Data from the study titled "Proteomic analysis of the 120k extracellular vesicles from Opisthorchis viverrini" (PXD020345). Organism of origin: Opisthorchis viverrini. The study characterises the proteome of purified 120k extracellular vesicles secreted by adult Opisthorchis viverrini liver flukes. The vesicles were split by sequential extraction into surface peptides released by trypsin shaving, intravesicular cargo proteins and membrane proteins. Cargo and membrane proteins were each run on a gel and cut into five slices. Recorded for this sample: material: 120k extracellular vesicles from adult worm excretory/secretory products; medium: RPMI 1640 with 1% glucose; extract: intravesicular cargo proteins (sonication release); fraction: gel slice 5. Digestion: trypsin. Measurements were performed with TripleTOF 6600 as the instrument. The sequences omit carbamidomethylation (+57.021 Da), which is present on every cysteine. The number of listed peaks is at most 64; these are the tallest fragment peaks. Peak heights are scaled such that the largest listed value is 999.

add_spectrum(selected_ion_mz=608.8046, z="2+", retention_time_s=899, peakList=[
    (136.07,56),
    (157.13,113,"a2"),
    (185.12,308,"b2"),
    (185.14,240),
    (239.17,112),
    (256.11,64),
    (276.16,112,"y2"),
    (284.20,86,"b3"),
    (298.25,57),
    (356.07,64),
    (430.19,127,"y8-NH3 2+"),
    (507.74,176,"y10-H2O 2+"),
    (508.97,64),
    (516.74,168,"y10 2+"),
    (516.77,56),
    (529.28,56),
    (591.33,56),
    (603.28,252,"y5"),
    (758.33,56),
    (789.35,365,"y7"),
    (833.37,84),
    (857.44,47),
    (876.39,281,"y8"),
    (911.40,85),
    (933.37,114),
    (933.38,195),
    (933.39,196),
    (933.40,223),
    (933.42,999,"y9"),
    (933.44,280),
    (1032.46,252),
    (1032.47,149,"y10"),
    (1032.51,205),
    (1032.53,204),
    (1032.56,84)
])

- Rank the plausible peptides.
  ALVGSGEPTEEK
How sure: very strong, 99%

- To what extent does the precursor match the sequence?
  Calculated m/z 608.8064 implies an error of -3.0 ppm.

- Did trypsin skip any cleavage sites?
  Missed cleavages: none.

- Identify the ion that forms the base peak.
  m/z 933.42, ion y9, the last 9 residues (GSGEPTEEK), charge 1+.

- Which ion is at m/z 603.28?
  The peak at m/z 603.28 belongs to y5, i.e. the last 5 residues (PTEEK), charge 1+.